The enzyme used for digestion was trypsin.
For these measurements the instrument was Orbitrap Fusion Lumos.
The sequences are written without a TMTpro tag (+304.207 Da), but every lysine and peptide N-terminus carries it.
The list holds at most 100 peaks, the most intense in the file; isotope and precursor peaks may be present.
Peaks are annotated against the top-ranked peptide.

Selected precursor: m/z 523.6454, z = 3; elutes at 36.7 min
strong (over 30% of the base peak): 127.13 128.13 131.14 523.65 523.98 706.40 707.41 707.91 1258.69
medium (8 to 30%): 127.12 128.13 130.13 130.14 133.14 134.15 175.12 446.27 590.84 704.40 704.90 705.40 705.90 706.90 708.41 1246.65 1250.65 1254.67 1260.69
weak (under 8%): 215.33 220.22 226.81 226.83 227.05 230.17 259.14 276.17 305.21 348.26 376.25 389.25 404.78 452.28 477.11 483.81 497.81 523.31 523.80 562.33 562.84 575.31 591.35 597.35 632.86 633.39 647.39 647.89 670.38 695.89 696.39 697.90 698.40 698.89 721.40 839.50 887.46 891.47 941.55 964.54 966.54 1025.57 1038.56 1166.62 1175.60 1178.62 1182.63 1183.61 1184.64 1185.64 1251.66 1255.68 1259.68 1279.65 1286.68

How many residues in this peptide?
Its length is 9 residues.

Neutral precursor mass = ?
Taking the proton mass 1.00728 off the m/z and then multiplying by 3 gives 1567.914 Da.

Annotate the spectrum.
y1 175.12, y2 276.17, y3 389.25, y4 446.27, y5 575.31, y8^2 597.35, b1 376.25, b2^2 404.78, b4^2 497.81, b5^2 562.33, b6^2 590.84, b7^2 647.39, y2-17 259.14, a1 348.26, p^3 523.65, cleaved tag 305.21, reporter ion 127.12, reporter ion 127.13, reporter ion 128.13, reporter ion 128.13, reporter ion 130.13, reporter ion 130.14, reporter ion 131.14, reporter ion 133.14, reporter ion 134.15, p^3 isotope 523.98, b5^2 isotope 562.84, b6^2 isotope 591.35, b7^2 isotope 647.89

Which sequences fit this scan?
AKGEEGLTR
Assignment confidence: very high, 99%
Lower-ranked matches: none in contention

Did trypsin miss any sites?
1 skipped, after K2.

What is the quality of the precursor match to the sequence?
The theoretical m/z is 523.6466, which gives an error of -2.2 ppm.

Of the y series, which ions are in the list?
y1, y2, y3, y4, y5 and y8.